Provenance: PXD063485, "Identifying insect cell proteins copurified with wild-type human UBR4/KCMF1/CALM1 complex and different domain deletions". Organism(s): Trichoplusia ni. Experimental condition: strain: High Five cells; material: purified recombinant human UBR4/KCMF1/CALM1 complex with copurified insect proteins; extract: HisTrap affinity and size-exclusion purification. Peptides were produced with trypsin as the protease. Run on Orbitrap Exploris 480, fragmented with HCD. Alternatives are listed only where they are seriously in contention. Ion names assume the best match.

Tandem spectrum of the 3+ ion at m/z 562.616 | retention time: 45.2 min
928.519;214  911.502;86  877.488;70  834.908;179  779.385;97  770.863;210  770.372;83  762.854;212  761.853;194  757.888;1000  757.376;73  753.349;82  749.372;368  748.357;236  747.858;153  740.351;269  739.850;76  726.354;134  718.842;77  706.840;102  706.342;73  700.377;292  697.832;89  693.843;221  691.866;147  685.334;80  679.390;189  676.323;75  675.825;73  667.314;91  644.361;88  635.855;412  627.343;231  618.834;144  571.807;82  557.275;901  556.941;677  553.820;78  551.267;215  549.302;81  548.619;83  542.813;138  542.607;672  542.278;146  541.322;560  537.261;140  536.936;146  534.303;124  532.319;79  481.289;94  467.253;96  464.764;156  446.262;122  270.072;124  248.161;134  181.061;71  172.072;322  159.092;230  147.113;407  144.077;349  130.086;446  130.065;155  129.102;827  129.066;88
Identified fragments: 147.11 y1; 928.52 y8; 464.76 y8(2+); 542.81 y9(2+); 635.86 y10(2+); 700.38 y11(2+); 467.25 y11(3+); 757.89 y12(2+); 172.07 b1; 706.34 b11(2+); 770.37 b12(2+); 129.10 y1-H2O; 130.09 y1-NH3; 911.50 y8-NH3; 534.30 y9-NH3(2+); 627.34 y10-NH3(2+); 691.87 y11-NH3(2+); 749.37 y12-NH3(2+); 270.07 b2-NH3; 697.83 b11-NH3(2+); 761.85 b12-NH3(2+); 144.08 a1; 556.94 parent-NH3(3+); 159.09 immonium W; 557.28 parent-NH3(3+)+i; 706.84 b11(2+)+i
Possible peptides:
- (carb)-QDEWRPAERVTQK [85%]
Mods: carbamylation on the N-terminus
Share of listed intensity explained: 58%
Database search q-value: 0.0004
From protein: Titin isoform X1 (LOC113495447, A0A7E5VNR1)
Protein's organism: Trichoplusia ni
Order not shown by the fragments: P6-T11